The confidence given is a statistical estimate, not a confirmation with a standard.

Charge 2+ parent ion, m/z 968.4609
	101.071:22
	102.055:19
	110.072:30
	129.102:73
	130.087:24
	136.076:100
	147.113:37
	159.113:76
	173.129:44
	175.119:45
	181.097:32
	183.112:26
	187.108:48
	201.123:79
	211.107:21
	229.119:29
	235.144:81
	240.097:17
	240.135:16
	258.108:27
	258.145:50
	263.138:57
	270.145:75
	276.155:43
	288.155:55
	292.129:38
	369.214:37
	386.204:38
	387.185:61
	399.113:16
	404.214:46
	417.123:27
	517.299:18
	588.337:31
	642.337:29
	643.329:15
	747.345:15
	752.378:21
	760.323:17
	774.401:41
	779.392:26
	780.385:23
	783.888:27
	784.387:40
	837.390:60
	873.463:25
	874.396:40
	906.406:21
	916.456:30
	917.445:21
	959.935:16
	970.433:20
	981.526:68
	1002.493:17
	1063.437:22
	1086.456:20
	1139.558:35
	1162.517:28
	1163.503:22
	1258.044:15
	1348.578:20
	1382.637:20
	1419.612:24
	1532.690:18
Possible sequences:
1. YVYQNEHEVGEAIQEK - secure, 99%
Formula: C85H126N22O30
Explained intensity: 57%
Cleavages seen: 11 of 15
Measured neutral mass: 1934.907 Da
Order not shown by the fragments: Y1-V2, Y3-Q4, N5-E6, G10-E11
Matched peaks: 136.076 -> Imm-Y, 235.144 -> a2, 201.123 -> internal-EV-28, 129.102 -> y1-18, 387.185 -> y3-17, 837.390 -> y14^2, 263.138 -> b2, 258.145 -> y2-18, 404.214 -> y3, 276.155 -> y2, 774.401 -> y7, 386.204 -> y3-18, 292.129 -> internal-YQ, 147.113 -> y1, 1139.558 -> y10, 588.337 -> y5, 110.072 -> Imm-H, 229.119 -> internal-EV, 1162.517 -> b9, 258.108 -> internal-QE, 873.463 -> y8, 130.087 -> y1-17, 1419.612 -> b12, 1063.437 -> b8, 101.071 -> Imm-Q, 211.107 -> internal-EV-18, 1382.637 -> y12, 1348.578 -> b11, 102.055 -> Imm-E, 517.299 -> y4, 1532.690 -> b13, 240.097 -> internal-QE-18, 1002.493 -> y9, 959.935 -> precursor-17^2, 747.345 -> y13-17^2

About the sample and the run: The sample under study is from Homo sapiens. The sample: run type: fraction series; strain: MHCC97H; material: cells; health: hepatocellular carcinoma; method: Q Exactive, data-dependent LC-MS/MS. Fragmented using HCD.